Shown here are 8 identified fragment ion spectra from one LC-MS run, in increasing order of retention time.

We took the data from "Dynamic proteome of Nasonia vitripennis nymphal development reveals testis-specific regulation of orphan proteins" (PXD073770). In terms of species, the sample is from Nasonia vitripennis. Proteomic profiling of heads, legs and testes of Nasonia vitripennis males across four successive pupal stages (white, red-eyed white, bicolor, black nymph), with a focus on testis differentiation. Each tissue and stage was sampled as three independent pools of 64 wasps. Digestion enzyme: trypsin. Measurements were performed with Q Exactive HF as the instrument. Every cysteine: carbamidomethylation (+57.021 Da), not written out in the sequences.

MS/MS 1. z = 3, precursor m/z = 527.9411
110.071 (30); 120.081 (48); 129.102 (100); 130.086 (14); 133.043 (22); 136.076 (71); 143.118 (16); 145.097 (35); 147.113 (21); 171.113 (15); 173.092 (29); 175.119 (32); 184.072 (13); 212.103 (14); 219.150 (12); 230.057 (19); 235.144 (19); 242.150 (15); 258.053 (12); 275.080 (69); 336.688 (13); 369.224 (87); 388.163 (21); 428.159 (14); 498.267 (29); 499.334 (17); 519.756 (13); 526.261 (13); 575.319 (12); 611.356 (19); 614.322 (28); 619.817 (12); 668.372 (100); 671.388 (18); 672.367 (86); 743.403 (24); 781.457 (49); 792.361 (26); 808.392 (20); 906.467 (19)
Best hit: ATGLAFNYAPGENKK with an M+1 precursor
Assignment confidence: 99%
Observed mass: 1580.801 Da (M+1 peak)
Explained peaks: y1 147.11, y5 575.32, y6 672.37, y6^2 336.69, y7 743.40, y8 906.47, y11^2 619.82, b2 173.09, y1-18 129.10, y1-17 130.09, b3-18 212.10, a2 145.10, internal-GLA 242.15, internal-PGENK 526.26, Imm-F 120.08, Imm-Y 136.08

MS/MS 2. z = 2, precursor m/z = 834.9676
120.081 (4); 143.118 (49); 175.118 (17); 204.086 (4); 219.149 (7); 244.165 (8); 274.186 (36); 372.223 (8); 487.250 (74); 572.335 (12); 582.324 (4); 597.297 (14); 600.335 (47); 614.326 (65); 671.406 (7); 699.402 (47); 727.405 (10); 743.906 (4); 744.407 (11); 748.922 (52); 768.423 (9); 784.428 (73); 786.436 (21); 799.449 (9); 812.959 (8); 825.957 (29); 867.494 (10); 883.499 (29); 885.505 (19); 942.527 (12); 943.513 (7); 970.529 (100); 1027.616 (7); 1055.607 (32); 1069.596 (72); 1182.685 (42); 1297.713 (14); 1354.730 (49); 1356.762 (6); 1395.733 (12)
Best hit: ATK(me)GDIVSVGLPGGEVR
Assignment confidence: 90%
Precursor mass error: +0.0 ppm
Observed mass: 1667.921 Da
Explained peaks: y1 175.12, y2 274.19, y6 614.33, y7 727.41, y8 784.43, y9 883.50, y10 970.53, y11 1069.60, y12 1182.69, y13 1297.71, y14 1354.73, y15^2 748.92, y16^2 799.45, b4 372.22, b5 487.25, b6 600.34, b7 699.40, b8 786.44, b9 885.51, b10 942.53, b11 1055.61, b15 1395.73, y6-17 597.30, b6-18 582.32, b8-18 768.42, b9-18 867.49, a6 572.34, a7 671.41, a11 1027.62, precursor-18^2 825.96, internal-TK(me) 244.17

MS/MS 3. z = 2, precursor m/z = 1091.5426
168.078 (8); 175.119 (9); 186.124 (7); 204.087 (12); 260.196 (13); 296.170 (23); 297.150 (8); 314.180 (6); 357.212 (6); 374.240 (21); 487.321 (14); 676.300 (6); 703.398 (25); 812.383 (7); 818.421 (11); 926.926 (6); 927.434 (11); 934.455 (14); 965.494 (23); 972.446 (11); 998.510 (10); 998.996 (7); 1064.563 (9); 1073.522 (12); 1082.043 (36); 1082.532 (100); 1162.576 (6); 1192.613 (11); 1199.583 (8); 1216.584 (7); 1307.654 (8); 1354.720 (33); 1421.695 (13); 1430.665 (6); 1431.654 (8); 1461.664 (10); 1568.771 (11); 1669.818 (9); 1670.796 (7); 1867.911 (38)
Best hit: QGKPTTFNDQVFDSEINLK with an M+1 precursor
Assignment confidence: 99%
Source protein: leucine--tRNA ligase (A0A7M7Q8K4)
Residues: 792-810
Observed mass: 2181.071 Da (M+1 peak)
Explained peaks: y2 260.20, y3 374.24, y4 487.32, y6 703.40, y7 818.42, y8 965.49, y9 1064.56, y10 1192.61, y11 1307.65, y12 1421.70, y13 1568.77, y14 1669.82, y16 1867.91, y16^2 934.46, y17^2 998.51, b3 314.18, b11 1216.58, y3-17 357.21, b2-18 168.08, b3-18 296.17, b3-17 297.15, b9-17 972.45, b11-17 1199.58, b13-17 1461.66, precursor-18^2 1082.04, precursor-17^2 1082.53, internal-GK 186.12

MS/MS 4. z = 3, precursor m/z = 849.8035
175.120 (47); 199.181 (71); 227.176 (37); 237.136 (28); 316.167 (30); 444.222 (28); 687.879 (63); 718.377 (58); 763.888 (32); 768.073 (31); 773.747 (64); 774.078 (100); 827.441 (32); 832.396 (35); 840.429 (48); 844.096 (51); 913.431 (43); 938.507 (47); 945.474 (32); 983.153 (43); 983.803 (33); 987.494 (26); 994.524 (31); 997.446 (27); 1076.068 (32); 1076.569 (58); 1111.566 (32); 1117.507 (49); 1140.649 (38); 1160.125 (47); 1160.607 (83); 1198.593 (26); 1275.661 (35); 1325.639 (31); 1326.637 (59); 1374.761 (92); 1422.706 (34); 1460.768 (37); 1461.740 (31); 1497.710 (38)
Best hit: LLPAFQTETGIPHSLINLHTGASK with an M+2 precursor
Assignment confidence: 90%
Observed mass: 2546.389 Da (M+2 peak)
Explained peaks: y8 827.44, y11 1140.65, y13 1374.76, y13^2 687.88, y18^2 938.51, y20^2 1076.07, y21^2 1111.57, y22^2 1160.13, y22^3 773.75, b2 227.18, a2 199.18, internal-PAF 316.17, y22^3 M+1 774.08, y20^2 M+1 1076.57

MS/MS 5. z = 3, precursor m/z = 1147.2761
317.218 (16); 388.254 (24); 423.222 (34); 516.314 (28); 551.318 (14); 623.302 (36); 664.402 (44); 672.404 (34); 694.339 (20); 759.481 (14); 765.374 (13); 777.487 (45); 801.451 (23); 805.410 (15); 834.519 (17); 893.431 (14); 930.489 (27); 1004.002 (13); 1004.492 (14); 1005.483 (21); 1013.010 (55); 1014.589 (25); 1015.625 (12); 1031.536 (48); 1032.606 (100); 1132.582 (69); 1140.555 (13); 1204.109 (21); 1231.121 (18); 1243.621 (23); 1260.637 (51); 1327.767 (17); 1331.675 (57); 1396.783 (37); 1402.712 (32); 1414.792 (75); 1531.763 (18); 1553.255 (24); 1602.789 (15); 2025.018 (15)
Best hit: IPGTPVVIGPTPPTSPPLDAEAAQTTEEGVQAVAK with an M+1 precursor
Assignment confidence: 99%
Observed mass: 3438.806 Da (M+1 peak)
Explained peaks: y3 317.22, y4 388.25, y5 516.31, y7 672.40, y8 801.45, y9 930.49, y10 1031.54, y11 1132.58, y12 1260.64, y13 1331.68, y14 1402.71, y15 1531.76, y16 1602.79, y20 2025.02, y20^2 1013.01, y24^2 1204.11, b7 664.40, b8 777.49, b9 834.52, b11 1032.61, b14 1327.77, b15 1414.79, y12-17 1243.62, y20-18^2 1004.00, y20-17^2 1004.49, b8-18 759.48, b11-18 1014.59, b15-18 1396.78, internal-PPLD 423.22, internal-PGTPVV 551.32, internal-PPLDAE 623.30

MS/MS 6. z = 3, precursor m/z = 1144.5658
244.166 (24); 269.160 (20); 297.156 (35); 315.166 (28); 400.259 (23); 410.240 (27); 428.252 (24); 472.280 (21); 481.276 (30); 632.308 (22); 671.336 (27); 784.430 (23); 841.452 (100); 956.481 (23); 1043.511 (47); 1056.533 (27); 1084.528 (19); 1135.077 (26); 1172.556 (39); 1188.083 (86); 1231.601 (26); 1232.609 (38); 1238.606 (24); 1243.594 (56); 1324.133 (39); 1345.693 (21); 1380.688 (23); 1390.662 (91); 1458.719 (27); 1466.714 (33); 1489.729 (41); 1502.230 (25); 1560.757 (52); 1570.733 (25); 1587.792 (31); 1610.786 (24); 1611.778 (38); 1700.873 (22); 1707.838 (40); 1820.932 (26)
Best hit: AGSVLAGDLGNTPQDDVLFAVFAESDGPNNSKPK with an M+1 precursor
Assignment confidence: 99%
Source protein: Sema domain-containing protein (A0A7M7QRF8)
Residues: 299-332
Observed mass: 3430.676 Da (M+1 peak)
Explained peaks: y2 244.17, y9 956.48, y10 1043.51, y11 1172.56, y12 1243.59, y13 1390.66, y14 1489.73, y15 1560.76, y16 1707.84, y17 1820.93, y22^2 1188.08, y23^2 1238.61, y25^2 1324.13, y26^2 1380.69, y28^2 1466.71, y29^2 1502.23, b4 315.17, b5 428.25, b8 671.34, b9 784.43, b10 841.45, b12 1056.53, b17 1610.79, b4-18 297.16, b5-18 410.24, b6-18 481.28, a5 400.26, b17 M+1 1611.78

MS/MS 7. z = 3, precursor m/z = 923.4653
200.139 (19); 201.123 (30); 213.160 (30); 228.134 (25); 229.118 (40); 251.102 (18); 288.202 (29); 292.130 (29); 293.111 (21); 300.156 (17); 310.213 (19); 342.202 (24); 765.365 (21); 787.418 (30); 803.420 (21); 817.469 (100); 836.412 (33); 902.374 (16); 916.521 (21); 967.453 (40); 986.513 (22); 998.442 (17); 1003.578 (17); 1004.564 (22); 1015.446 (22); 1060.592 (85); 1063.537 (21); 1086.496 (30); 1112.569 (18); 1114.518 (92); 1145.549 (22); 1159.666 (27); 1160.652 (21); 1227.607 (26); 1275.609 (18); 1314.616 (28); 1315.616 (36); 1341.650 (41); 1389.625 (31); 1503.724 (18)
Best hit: VDIDENTDLALDYEVGSVPVLMVMK with an M+3 precursor
Assignment confidence: 90%
Source protein: Thioredoxin domain-containing protein (100115610, A0A7M7G2E9)
Residues: 86-110
Observed mass: 2767.374 Da (M+3 peak)
Explained peaks: y7 817.47, y8 916.52, y9 1003.58, y10 1060.59, y11 1159.67, b8 902.37, b9 1015.45, b10 1086.50, b12 1314.62, b9-17 998.44, internal-DLA 300.16, internal-PVL 310.21, b12 M+1 1315.62

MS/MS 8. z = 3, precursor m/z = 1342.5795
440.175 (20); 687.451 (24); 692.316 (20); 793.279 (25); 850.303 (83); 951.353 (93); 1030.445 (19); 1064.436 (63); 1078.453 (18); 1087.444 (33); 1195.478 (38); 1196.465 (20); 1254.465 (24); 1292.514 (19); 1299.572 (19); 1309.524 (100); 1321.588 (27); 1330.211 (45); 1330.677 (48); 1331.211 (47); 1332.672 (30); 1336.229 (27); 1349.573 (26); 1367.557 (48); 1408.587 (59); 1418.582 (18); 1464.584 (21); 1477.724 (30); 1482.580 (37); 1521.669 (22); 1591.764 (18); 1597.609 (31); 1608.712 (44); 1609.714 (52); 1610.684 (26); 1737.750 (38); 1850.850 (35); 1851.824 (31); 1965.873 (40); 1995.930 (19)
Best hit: EVNDAYDHM(ox)YIDDKGYIDIESLVNMLTGKGEDDDD with an M+2 precursor
Assignment confidence: 90%
Source protein: EF-hand domain-containing protein (100115182, K7IPE2)
Residues: 183-217
Observed mass: 4024.717 Da (M+2 peak)
Explained peaks: y7 793.28, y8 850.30, y9 951.35, y10 1064.44, y11 1195.48, y12 1309.52, y13 1408.59, y14 1521.67, y15 1608.71, y16 1737.75, y17 1850.85, y18 1965.87, b10 1254.47, b11 1367.56, b12 1482.58, b13 1597.61, b18^2 1087.44, b4-18 440.18, b12-64 1418.58, b12-18 1464.58, b18-18^2 1078.45, b22-18^2 1299.57, precursor-17^3 1336.23, y15 M+1 1609.71